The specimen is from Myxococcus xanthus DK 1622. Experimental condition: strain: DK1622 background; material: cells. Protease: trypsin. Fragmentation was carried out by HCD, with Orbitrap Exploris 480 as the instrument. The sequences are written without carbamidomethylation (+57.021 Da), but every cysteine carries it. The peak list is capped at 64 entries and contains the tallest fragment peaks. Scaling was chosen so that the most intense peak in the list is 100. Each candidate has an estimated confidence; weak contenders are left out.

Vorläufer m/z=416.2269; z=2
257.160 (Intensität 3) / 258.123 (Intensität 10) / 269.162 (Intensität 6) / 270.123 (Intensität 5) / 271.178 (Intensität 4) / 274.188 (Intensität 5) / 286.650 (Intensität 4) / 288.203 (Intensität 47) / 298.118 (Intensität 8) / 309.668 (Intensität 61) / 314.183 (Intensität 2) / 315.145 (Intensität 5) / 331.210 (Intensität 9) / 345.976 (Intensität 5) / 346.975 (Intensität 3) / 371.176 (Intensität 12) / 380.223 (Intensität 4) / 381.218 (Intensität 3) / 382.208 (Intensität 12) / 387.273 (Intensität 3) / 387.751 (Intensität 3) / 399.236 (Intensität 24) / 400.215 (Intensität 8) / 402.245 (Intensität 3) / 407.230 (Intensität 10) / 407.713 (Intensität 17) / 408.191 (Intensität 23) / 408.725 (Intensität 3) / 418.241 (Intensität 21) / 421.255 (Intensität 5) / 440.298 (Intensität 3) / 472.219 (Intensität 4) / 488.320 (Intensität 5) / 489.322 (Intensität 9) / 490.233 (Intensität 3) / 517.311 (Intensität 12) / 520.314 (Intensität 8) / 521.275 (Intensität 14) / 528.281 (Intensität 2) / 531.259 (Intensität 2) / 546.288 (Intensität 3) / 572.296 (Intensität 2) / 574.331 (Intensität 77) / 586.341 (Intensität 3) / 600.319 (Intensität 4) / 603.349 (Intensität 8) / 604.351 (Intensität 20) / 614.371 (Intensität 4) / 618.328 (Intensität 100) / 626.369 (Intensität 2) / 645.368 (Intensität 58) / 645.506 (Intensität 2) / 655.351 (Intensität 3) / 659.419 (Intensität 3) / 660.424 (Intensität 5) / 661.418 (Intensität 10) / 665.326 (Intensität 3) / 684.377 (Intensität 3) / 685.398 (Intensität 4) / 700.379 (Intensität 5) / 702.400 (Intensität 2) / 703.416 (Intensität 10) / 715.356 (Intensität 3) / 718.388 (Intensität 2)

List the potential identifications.
WAGVSGVR
Posterior probability: 99%

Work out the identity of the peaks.
* 257.160 = y2-NH3
* 258.123 = b2
* 274.188 = y2
* 314.183 = y3-NH3
* 315.145 = b3
* 331.210 = y3
* 407.713 = prec-NH3(2+)
* 418.241 = y4
* 517.311 = y5
* 574.331 = y6
* 645.368 = y7

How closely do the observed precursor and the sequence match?
Calculated m/z 416.2272 implies an error of -0.8 ppm.